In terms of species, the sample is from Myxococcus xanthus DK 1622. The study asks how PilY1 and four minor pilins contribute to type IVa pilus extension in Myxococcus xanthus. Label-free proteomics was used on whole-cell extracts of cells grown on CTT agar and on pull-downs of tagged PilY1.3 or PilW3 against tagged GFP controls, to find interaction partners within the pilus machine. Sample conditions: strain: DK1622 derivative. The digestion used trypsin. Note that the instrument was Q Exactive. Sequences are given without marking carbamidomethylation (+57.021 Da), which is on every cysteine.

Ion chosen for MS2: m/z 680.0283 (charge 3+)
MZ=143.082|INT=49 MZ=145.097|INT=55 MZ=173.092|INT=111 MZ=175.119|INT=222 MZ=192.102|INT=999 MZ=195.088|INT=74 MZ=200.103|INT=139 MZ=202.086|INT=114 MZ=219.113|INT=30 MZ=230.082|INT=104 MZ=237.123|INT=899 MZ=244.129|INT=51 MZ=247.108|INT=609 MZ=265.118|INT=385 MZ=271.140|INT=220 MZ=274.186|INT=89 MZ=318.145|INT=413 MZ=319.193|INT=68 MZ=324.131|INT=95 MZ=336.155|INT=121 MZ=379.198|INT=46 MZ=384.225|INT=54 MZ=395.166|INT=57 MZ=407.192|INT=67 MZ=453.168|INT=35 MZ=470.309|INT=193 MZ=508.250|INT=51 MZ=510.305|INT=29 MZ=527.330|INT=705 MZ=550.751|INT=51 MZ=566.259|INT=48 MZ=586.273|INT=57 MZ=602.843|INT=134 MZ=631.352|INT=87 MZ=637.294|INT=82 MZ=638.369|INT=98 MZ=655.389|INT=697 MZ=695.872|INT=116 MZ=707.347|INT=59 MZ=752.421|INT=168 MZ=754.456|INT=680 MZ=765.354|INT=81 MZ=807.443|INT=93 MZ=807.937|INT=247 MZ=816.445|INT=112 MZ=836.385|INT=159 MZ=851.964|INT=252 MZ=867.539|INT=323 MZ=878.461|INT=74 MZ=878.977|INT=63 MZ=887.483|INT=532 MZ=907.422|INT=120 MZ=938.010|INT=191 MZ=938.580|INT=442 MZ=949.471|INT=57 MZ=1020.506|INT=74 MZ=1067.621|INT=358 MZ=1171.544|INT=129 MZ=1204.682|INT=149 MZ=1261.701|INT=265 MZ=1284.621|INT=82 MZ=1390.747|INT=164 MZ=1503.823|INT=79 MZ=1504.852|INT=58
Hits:
1) YTAAQLEGHEAIVQGPVVR (prob. 0.99)
Mods: none | Formula: C90H144N26O28 | Monoisotopic mass: 2037.0643 Da | Bonds covered: 17 of 18 | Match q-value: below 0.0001 | Organism: Myxococcus xanthus | Measured neutral mass: 2037.063 Da | Order not fixed by the main ion series: P16-V17
Fragment assignments:
175.119 → y1
274.186 → y2
470.309 → y4
527.330 → y5
655.389 → y6
754.456 → y7
867.539 → y8
938.580 → y9
1067.621 → y10
1204.682 → y11
602.843 → y11++
1261.701 → y12
631.352 → y12++
1390.747 → y13
695.872 → y13++
1503.823 → y14
752.421 → y14++
816.445 → y15++
851.964 → y16++
887.483 → y17++
938.010 → y18++
265.118 → b2
336.155 → b3
407.192 → b4
550.751 → b10++
1171.544 → b11
586.273 → b11++
1284.621 → b12
510.305 → y5-NH3
638.369 → y6-NH3
807.443 → y15-H2O++
807.937 → y15-NH3++
878.977 → y17-NH3++
247.108 → b2-H2O
318.145 → b3-H2O
237.123 → a2
379.198 → a4
143.082 → internal AA
145.097 → internal TA-CO
173.092 → internal TA
195.088 → internal GH
200.103 → internal AQ
244.129 → internal TAA
271.140 → internal AAQ
324.131 → internal EGH
384.225 → internal AAQL
395.166 → internal GHEA